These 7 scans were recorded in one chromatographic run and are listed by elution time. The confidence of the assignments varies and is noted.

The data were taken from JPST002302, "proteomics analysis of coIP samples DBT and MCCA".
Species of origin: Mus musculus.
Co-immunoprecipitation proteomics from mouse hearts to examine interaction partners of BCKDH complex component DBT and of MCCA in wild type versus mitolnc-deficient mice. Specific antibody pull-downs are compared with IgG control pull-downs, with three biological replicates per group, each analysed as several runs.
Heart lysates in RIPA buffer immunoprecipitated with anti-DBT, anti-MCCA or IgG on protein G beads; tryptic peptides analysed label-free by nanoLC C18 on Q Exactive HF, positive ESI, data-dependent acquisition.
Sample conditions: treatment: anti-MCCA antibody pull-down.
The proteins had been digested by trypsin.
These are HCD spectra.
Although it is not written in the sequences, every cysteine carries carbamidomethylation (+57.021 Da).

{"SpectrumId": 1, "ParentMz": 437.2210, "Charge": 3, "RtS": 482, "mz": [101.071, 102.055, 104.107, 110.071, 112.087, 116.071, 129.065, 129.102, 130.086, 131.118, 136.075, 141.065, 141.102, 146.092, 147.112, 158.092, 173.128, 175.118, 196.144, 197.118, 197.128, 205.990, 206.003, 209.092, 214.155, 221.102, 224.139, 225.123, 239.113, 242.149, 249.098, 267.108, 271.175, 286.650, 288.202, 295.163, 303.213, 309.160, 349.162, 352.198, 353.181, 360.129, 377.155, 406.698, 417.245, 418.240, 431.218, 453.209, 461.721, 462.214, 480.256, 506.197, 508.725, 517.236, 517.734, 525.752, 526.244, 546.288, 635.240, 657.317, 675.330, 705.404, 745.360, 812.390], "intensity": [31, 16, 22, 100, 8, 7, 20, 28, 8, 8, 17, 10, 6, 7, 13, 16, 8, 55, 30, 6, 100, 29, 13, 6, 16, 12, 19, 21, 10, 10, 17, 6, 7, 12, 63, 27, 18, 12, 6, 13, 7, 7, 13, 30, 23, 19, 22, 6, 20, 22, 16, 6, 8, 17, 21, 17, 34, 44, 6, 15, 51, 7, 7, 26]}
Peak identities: y1 +R at 175.118, y2 +L at 288.202, y3 +E at 417.245, y4 +E at 546.288, y5 +E at 675.330, y6 +H at 812.390, y6++ at 406.698, b2 +QL at 242.149, y1-NH3 at 158.092, y2-NH3 at 271.175, y5-H2O at 657.317, y7-H2O++ at 461.721, y7-NH3++ at 462.214, y8-H2O++ at 525.752, y8-NH3++ at 526.244, b2-H2O at 224.139, b2-NH3 at 225.123, b3-H2O at 352.198, b3-NH3 at 353.181, b4-H2O at 480.256, b5-H2O++ at 309.160, a1 at 101.071, a2 at 214.155, p-H2O+++ at 431.218, internal-HE-CO at 239.113, internal-HE-H2O at 249.098, internal-HE at 267.108, immonium E at 102.055, immonium H at 110.071, immonium R-NH3 at 112.087
Potential peptides:
- QLQQHEEELR (99%)
Formula: C54H88N18O20
Cleavages seen: 7 of 9
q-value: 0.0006

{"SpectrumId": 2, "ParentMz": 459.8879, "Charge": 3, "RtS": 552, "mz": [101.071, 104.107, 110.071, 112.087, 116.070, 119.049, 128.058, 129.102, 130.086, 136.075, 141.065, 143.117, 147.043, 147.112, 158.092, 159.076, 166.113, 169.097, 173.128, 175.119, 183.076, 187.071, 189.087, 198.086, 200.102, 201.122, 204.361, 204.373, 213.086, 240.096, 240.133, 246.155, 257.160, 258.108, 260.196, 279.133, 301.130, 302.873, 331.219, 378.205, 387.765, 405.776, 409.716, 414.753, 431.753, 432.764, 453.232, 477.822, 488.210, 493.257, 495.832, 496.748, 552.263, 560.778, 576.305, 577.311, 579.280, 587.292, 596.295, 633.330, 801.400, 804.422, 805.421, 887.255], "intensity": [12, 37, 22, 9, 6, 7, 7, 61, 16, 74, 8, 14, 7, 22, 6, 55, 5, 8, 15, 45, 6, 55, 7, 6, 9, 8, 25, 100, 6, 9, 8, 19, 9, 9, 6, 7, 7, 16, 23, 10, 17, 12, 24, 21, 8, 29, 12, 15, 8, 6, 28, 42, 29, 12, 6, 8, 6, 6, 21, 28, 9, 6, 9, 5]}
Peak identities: y1 +R at 175.119, y2 +R at 331.219, y2++ at 166.113, y7++ at 409.716, y8++ +S at 453.232, y9++ +S at 496.748, y10++ +Q at 560.778, y11++ +A at 596.295, b2 +DA at 187.071, b3 +A at 258.108, y1-NH3 at 158.092, y7-NH3 at 801.400, y10-NH3++ at 552.263, y11-H2O++ at 587.292, b3-H2O at 240.096, a2 at 159.076, internal-PAFGD at 488.210, immonium Q at 101.071, immonium R-NH3 at 112.087
Potential peptides:
- DAAQSSPAFGDRR (99%)
Formula: C56H88N20O21
Cleavages seen: 7 of 12
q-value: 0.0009

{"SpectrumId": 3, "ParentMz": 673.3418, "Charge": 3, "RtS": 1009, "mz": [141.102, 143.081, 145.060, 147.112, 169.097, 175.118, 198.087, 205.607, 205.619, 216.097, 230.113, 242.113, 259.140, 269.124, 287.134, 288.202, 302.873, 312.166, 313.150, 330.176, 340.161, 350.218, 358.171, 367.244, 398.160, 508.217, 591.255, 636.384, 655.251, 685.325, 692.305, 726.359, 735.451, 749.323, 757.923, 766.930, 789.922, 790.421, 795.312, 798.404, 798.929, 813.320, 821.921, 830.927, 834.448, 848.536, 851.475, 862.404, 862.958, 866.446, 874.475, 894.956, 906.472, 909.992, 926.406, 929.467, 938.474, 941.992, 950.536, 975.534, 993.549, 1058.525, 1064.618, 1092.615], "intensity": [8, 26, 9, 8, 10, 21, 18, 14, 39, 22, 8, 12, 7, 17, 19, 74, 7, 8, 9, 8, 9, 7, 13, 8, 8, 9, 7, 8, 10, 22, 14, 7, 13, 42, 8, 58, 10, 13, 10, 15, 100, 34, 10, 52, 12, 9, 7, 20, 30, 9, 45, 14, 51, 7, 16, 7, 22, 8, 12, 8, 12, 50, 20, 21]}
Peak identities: y1 +R at 175.118, y4 +EM[+15.9949]G at 508.217, y5 +M[+15.9949] at 655.251, y7 +GT at 813.320, y8 +L at 926.406, y15++ at 830.927, y16++ +A at 866.446, y17++ +G at 894.956, y18++ +S at 938.474, b2 +AA at 143.081, b3 +S at 230.113, b4 +G at 287.134, b5 +A at 358.171, b11 at 993.549, b12 +V at 1092.615, y5-CH4SO at 591.255, y6-CH4SO at 692.305, y7-CH4SO at 749.323, y7-H2O at 795.312, y7-H2O++ at 398.160, y8-CH4SO at 862.404, y15-CH4SO++ at 798.929, y15-H2O++ at 821.921, y16-CH4SO++ at 834.448, y17-CH4SO++ at 862.958, y18-CH4SO++ at 906.472, y18-H2O++ at 929.467, b4-H2O at 269.124, b5-H2O at 340.161, b11-H2O at 975.534, a4 at 259.140, a5 at 330.176, a12 at 1064.618, internal-ASG-H2O at 198.087, internal-ASG at 216.097, internal-SGAP at 313.150, internal-PLR at 367.244, internal-PLRPAT at 636.384
Potential peptides:
- AASGAPLRPATVLGTM[+15.9949]EM[+15.9949]GR (99%)
Formula: C83H144N26O28S2
Cleavages seen: 10 of 19
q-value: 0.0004

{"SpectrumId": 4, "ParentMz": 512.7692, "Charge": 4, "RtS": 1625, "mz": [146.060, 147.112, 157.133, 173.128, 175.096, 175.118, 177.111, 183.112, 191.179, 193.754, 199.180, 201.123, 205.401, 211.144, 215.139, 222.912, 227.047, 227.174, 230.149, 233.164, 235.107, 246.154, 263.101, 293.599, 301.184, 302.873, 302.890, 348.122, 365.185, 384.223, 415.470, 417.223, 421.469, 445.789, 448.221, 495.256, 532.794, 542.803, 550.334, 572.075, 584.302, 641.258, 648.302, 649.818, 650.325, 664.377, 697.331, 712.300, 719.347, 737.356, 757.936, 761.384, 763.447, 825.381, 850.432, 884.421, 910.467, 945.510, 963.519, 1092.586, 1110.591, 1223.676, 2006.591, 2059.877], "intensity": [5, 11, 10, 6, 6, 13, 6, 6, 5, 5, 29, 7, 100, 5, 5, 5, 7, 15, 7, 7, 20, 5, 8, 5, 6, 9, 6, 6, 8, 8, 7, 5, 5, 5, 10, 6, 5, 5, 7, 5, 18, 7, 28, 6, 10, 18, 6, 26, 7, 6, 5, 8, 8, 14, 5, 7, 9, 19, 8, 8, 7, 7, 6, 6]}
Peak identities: y1 +K at 147.112, y3 +AM[+15.9949] at 365.185, y5 +EM[+15.9949] at 641.258, y6 +A at 712.300, y7 +L at 825.381, b2 +LL at 227.174, b9 at 963.519, b10 +F at 1110.591, b11 +L at 1223.676, y2-CH4SO at 230.149, y3-CH4SO at 301.184, y4-CH4SO at 448.221, y6-CH4SO at 648.302, y7-CH4SO at 761.384, b9-H2O at 945.510, b10-H2O at 1092.586, a2 at 199.180, internal-AEM[+15.9949] at 348.122
Potential peptides:
- LLVEHQGVSFLLAEM[+15.9949]AM[+15.9949]K (90%)
Formula: C91H150N22O27S2
Cleavages seen: 8 of 17
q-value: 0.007

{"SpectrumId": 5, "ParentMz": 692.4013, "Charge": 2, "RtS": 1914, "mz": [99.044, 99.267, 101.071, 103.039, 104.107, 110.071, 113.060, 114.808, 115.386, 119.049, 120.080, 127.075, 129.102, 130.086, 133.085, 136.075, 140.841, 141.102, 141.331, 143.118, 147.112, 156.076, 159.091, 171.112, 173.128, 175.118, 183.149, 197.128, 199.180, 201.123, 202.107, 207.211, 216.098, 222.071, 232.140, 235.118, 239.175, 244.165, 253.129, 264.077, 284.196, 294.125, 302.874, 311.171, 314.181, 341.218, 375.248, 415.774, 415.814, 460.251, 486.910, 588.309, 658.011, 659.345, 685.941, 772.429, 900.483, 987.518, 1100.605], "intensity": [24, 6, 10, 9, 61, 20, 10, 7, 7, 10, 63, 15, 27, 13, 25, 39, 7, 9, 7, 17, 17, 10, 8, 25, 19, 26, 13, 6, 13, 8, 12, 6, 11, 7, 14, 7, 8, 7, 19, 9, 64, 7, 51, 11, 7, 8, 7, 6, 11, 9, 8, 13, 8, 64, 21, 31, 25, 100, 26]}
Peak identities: y1 +R at 175.118, y2 +G at 232.140, y4 +EV at 460.251, y5 +Q at 588.309, y6 +A at 659.345, y7 +I at 772.429, y8 +Q at 900.483, y9 +S at 987.518, y10 +I at 1100.605, b2 +GL at 171.112, b3 +L at 284.196, y3-NH3 at 314.181, a2 at 143.118, immonium Q at 101.071
Potential peptides:
- GLLISQIAQEVGR (99%)
Formula: C60H106N18O19
Cleavages seen: 10 of 12
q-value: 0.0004

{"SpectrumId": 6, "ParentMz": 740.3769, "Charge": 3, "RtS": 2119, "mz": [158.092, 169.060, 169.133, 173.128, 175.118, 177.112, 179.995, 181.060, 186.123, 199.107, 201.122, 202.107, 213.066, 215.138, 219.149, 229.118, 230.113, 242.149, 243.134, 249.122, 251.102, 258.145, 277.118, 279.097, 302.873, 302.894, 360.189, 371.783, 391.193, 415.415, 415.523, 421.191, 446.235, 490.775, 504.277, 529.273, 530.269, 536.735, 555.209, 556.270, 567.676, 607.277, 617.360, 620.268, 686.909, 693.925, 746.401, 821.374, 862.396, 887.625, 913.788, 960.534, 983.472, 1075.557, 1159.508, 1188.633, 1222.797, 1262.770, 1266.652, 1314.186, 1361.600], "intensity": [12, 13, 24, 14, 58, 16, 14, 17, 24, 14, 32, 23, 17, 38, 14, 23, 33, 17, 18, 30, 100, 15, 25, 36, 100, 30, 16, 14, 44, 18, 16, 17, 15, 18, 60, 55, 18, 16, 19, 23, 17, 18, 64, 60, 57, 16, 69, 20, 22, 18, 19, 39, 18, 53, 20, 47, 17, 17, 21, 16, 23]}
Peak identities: no assignments
Potential peptides: none found

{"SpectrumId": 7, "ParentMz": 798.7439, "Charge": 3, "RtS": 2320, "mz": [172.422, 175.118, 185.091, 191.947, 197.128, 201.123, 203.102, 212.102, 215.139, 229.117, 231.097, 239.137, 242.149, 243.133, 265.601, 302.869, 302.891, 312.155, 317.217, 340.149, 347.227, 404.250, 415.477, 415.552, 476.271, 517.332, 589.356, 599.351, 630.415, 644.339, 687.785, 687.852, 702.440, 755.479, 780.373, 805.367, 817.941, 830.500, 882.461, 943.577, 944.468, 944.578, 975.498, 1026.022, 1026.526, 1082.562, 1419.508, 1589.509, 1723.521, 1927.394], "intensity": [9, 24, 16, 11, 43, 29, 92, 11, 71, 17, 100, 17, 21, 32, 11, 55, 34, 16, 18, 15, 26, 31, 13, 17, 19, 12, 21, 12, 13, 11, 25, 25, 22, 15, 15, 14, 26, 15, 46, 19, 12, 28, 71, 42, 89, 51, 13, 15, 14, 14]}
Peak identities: y3 +GLK at 317.217, y4 +S at 404.250, y5 +L at 517.332, y6 +L at 630.415, y15++ at 817.941, y16++ +E at 882.461, y17++ +W at 975.498, y18++ +T at 1026.022, y19++ +L at 1082.562, b2 +TE at 231.097, a2 at 203.102, y18++ isotope at 1026.526
Potential peptides:
- TELTWEEERDFGASLLLSGLK (90%)
Formula: C107H168N26O36
Cleavages seen: 9 of 20
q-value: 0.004